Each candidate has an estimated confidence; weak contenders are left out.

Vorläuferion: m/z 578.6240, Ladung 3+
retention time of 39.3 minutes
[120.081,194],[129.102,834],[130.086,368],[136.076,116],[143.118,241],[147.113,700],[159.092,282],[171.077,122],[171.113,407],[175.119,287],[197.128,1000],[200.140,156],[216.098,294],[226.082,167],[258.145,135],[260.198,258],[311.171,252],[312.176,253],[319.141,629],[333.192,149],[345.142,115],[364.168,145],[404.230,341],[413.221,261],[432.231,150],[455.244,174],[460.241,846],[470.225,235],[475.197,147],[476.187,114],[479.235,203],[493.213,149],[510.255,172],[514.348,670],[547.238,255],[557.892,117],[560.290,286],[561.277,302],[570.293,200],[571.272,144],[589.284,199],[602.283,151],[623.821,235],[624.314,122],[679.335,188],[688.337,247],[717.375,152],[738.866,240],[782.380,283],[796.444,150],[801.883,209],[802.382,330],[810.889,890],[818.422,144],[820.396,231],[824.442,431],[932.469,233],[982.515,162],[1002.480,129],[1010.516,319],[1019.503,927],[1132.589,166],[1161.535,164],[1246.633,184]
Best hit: IGSTENISNTKEPSEK (confidence 99%)
Modifications: none | Precursor mass error: +1.3 ppm | Explained intensity: 51% | Bonds covered: 13 of 15 | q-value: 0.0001 | Protein match: E3 ubiquitin-protein ligase RBBP6 (RBBP6, Q7Z6E9) | Location: 1219-1234 | Species: Homo sapiens | Precursor neutral mass: 1732.850 Da | Order taken from the database: P13-E15
Marked peaks: 147.11 y1 +K | 460.24 y4 +PSE | 589.28 y5 +E | 717.38 y6 +K | 818.42 y7 +T | 932.47 y8 +N | 1019.50 y9 +S | 510.26 y9++ | 1132.59 y10 +I | 1246.63 y11 +N | 623.82 y11++ | 688.34 y12++ +E | 738.87 y13++ +T | 782.38 y14++ +S | 810.89 y15++ +G | 171.11 b2 +IG | 258.15 b3 +S | 602.28 b6 +TEN | 129.10 y1-H2O | 130.09 y1-NH3 | 571.27 y5-H2O | 1002.48 y9-NH3 | 679.34 y12-H2O++ | 801.88 y15-H2O++ | 470.23 b5-H2O | 143.12 a2 | 216.10 internal-NT | 345.14 internal-TEN | 802.38 y15-H2O++ M+1

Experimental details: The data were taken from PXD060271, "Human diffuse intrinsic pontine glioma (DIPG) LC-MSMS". Sample origin: Homo sapiens. The sample: material: cells; extract: anti-Flag immunoprecipitation. The peptides come from proteins digested with trypsin. These are HCD spectra acquired on Q Exactive HF.